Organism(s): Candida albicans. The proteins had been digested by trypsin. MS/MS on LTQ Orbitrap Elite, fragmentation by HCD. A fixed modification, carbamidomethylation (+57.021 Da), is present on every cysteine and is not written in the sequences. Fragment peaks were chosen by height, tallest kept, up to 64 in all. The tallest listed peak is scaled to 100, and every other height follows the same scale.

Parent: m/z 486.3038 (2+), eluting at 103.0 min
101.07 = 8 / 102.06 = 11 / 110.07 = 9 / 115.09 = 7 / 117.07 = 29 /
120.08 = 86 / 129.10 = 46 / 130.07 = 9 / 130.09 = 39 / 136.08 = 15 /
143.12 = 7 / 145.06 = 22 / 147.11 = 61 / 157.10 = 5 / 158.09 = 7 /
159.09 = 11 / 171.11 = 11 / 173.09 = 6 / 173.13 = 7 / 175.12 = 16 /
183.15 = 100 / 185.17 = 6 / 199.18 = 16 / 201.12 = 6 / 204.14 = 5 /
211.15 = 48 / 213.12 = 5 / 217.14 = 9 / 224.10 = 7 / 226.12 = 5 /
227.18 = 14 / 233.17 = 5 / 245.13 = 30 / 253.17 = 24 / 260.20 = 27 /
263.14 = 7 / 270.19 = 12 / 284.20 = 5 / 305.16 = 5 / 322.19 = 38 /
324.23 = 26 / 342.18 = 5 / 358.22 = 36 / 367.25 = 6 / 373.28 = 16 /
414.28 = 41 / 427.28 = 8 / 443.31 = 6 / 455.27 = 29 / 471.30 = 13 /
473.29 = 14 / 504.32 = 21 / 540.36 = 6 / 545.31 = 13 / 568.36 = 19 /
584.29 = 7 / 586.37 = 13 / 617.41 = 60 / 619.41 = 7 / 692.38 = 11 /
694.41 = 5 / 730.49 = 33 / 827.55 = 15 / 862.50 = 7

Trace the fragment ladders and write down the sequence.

Precursor m/z 486.3038, charge 2+, neutral mass 970.593 Da.

y fragments, read from the C-terminus, starting with one water and one proton (19.018):
y1 147.11: +128.09 = K
y2 260.20: +113.09 = L/I
y3 373.28: +113.08 = L/I
y4 504.32: +131.04 = M
y5 617.41: +113.09 = L/I
y6 730.49: +113.08 = L/I
y7 827.55: +97.06 = P
From the end of the y ladder to the whole peptide (MH+): 144.05 = a mass that would fit G + S

That gives [144.05 Da]PLLMLLK; these steps do not settle the rest. Leu and Ile weigh the same, so both are written L.

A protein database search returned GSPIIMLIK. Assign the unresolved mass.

Gap 144.05 -> GS (144.053)
Its calculated mass is 970.589 Da, and the precursor gives 970.593.

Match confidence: 0.99
Peak annotations: y(1) = 147.11, y(5) = 617.41, y(1)-H2O = 129.10, y(7)++ = 414.28, y(1)-NH3 = 130.09, internal-IIM = 358.22, y(6) = 730.49, internal-PIIM = 455.27, a(2) = 117.07, y(2) = 260.20, internal-PII = 324.23, b(2) = 145.06, y(4) = 504.32, internal-PIIML = 568.36, y(3) = 373.28, y(7) = 827.55, internal-IIML = 471.30, b(3)-H2O = 224.10